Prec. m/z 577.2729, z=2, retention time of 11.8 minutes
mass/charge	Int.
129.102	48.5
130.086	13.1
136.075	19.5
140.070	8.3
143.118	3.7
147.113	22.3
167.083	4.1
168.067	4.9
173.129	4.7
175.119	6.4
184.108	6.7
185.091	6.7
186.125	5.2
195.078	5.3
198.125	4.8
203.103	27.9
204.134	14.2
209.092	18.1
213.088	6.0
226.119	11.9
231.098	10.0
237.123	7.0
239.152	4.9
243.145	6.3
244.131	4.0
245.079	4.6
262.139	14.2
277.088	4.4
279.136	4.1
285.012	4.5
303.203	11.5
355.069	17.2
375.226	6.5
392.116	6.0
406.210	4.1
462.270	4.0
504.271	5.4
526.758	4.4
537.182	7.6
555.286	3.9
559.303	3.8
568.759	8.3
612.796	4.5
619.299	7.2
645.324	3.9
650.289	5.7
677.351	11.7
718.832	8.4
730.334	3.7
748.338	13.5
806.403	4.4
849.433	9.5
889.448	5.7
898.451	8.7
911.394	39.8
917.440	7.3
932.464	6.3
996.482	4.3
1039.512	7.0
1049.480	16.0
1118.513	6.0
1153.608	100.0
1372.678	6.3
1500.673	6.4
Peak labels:
y1 +K 147.113
y2 +N[Deamidated] 262.139
y3 +I 375.226
y4 +E 504.271
y5 +D 619.299
y6 +E 748.338
y7 +Y 911.394
y8 +K 1039.512
b2 +NK 243.145
b3 +Y 406.210
b5 +ED 650.289
y1-H2O 129.102
y1-NH3 130.086
y2-H2O 244.131
y6-H2O 730.334
b2-NH3 226.119
precursor-NH3^2 568.759
int YEDE 537.182
Y immonium 136.075
Putative IDs:
1) NKYEDEIN[Deamidated]K (prob. 0.99)
Intensity explained: 37%

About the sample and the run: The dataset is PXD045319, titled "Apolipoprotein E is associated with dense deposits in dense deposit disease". The sample analysed here came from Homo sapiens. Enzymatic digestion was performed using trypsin.